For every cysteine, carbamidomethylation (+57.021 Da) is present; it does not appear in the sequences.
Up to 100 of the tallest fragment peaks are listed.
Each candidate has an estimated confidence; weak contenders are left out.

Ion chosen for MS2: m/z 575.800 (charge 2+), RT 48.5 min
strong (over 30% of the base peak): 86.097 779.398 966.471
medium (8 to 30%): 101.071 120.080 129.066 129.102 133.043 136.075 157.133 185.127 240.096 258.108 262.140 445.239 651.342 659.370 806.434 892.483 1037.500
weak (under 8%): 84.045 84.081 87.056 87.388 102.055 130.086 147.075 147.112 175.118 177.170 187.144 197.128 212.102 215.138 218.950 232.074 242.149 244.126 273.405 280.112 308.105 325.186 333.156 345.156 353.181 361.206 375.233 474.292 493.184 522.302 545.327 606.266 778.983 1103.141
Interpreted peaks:
imm. K-NH3: 84.08
imm. L/I: 86.10
imm. N: 87.06
imm. F: 120.08
y1-H2O: 129.10
y1-NH3: 130.09
imm. C(cam): 133.04
y1: 147.11
a2: 157.13
b2: 185.13
internal AC: 232.07
y2-H2O: 244.13
y2: 262.14
internal CF-CO: 280.11
internal CF: 308.11
internal FNA: 333.16
b3: 345.16
y3: 361.21
y4: 474.29
internal ACFN: 493.18
y5: 545.33
b5: 606.27
y6: 659.37
y7: 806.43
y8: 966.47
y9: 1037.50
Putative peptide: IACFNALVDK
Probability: 99%
Modified residues: only the fixed ones; Elemental formula: C51H83N13O15S; Matched intensity: 63%; Neutral mass: 1149.585 Da; Order not shown by the fragments: none

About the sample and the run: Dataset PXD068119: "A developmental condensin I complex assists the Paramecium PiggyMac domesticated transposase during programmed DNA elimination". The sample comes from Paramecium tetraurelia. Enzyme: trypsin. The experiment used timsTOF Pro 2 as its mass spectrometer.